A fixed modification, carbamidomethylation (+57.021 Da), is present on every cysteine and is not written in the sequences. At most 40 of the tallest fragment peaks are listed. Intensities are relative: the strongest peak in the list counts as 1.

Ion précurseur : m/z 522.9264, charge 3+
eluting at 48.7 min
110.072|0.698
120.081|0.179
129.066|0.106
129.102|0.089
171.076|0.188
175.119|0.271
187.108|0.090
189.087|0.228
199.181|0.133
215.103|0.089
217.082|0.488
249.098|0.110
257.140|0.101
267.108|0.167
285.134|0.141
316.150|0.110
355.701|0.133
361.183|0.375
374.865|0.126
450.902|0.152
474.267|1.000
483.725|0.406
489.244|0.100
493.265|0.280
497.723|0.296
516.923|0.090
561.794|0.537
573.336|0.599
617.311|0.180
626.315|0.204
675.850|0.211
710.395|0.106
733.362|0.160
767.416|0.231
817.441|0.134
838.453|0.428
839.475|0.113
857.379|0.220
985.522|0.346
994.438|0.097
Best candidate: TDVEHFAGHVIGER
Estimated probability: 99%
Mods: none
Elemental formula: C68H103N21O22
Theoretical neutral mass: 1565.7587 Da
Share of listed intensity explained: 88%
Cleavages seen: 12 of 13
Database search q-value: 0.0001
Measured neutral mass: 1565.757 Da
Residues the ladder does not order: G12-E13
Ion assignments:
110.072|0.698 imm. H
120.081|0.179 imm. F
129.066|0.106 internal AG
129.102|0.089 none
171.076|0.188 none
175.119|0.271 y1
187.108|0.090 internal DV-CO
189.087|0.228 a2
199.181|0.133 none
215.103|0.089 internal DV
217.082|0.488 b2
249.098|0.110 internal EH-H2O
257.140|0.101 internal HF-CO
267.108|0.167 internal EH
285.134|0.141 internal HF
316.150|0.110 b3
355.701|0.133 y6 2+
361.183|0.375 y3
374.865|0.126 none
450.902|0.152 y12 3+
474.267|1.000 y4
483.725|0.406 none
489.244|0.100 y13 3+
493.265|0.280 y9 2+
497.723|0.296 b9 2+
516.923|0.090 precursor-H2O 3+
561.794|0.537 y10 2+
573.336|0.599 y5
617.311|0.180 y11-H2O 2+
626.315|0.204 y11 2+
675.850|0.211 y12 2+
710.395|0.106 y6
733.362|0.160 y13 2+
767.416|0.231 y7
817.441|0.134 none
838.453|0.428 y8
839.475|0.113 none
857.379|0.220 b8
985.522|0.346 y9
994.438|0.097 b9

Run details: Species of origin: Methylocystis hydrogenophila. Conditions of this sample: strain: SC2; material: cells. Cleavage enzyme: trypsin. Mass spectrometer: Q Exactive.